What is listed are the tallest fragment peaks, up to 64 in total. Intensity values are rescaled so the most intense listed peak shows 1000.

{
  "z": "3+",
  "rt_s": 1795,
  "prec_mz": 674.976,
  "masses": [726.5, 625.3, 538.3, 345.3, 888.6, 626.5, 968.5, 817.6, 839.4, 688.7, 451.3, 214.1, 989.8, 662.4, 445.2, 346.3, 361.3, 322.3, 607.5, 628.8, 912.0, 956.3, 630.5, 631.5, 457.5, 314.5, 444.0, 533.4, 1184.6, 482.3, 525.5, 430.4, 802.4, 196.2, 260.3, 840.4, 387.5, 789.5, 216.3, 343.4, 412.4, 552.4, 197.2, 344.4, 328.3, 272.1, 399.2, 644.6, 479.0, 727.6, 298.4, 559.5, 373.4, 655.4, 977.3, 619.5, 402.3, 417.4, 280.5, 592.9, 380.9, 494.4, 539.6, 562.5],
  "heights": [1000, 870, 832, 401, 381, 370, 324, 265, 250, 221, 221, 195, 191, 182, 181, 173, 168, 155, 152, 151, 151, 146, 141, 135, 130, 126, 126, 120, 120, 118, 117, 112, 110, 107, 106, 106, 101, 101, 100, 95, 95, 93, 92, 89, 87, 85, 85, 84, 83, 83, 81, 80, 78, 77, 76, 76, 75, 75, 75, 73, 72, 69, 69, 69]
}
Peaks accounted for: 272.1: b3; 322.3: y2; 451.3: y3; 479.0: b9²⁺; 525.5: y9-H2O²⁺; 538.3: y4; 592.9: b11²⁺; 619.5: b6; 625.3: y5; 626.5: y5 isotope; 726.5: y6; 727.6: y6 isotope; 839.4: y7; 840.4: y7 isotope; 956.3: b9; 968.5: y8; 1184.6: b11
Peptide matches:
* IASEM[Oxidation]AHEAVELTSSEM[Oxidation]R (99%)
PTMs: oxidation on M5 and oxidation on M17
Formula: C81H135N23O33S2
Monoisotopic mass: 2021.9034 Da
Intensity explained: 45%
Bond coverage: 10 of 17
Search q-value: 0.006
Measured neutral mass: 2021.906 Da
Residues the ladder does not order: I1-S3, E4-A6, H7-A9, M17-R18

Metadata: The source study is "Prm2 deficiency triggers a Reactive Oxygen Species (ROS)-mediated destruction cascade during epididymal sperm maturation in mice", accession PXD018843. The sample under study is from Mus musculus. Enzymatic digestion was performed using trypsin. Acquired on LTQ Orbitrap Elite with CID. Fragments were measured at unit resolution, so match them within 0.5 m/z.